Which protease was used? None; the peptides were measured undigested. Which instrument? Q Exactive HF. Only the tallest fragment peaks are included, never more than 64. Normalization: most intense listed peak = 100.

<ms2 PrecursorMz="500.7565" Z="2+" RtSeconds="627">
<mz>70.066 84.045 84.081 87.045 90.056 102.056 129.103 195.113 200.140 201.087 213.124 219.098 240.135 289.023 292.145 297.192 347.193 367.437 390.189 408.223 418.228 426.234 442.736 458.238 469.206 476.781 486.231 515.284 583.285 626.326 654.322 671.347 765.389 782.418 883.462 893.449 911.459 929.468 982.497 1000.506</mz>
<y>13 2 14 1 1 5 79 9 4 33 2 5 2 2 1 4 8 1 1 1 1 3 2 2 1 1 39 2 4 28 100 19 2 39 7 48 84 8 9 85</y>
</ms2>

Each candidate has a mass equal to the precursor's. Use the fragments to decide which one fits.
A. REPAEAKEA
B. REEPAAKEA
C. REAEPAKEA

Candidate C: REAEPAKEA. Matches among the b and y ions: 9 for A, 9 for B and 11 for C.

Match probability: 0.99
Ions assigned:
654.322 → b6
1000.506 → parent
911.459 → b8
893.449 → b8-H2O
782.418 → b7
486.231 → b4
201.087 → y2-H2O
626.326 → a6
84.081 → imm(K-NH3)
70.066 → imm(P)
347.193 → y3
883.462 → a8
102.056 → imm(E)
219.098 → y2
583.285 → b5
297.192 → internal PAK
200.140 → internal AK
426.234 → internal EPAK
765.389 → b7-NH3
458.238 → a4
515.284 → y5
84.045 → imm(E-H2O)
418.228 → y4
90.056 → y1
469.206 → b4-NH3
292.145 → b5++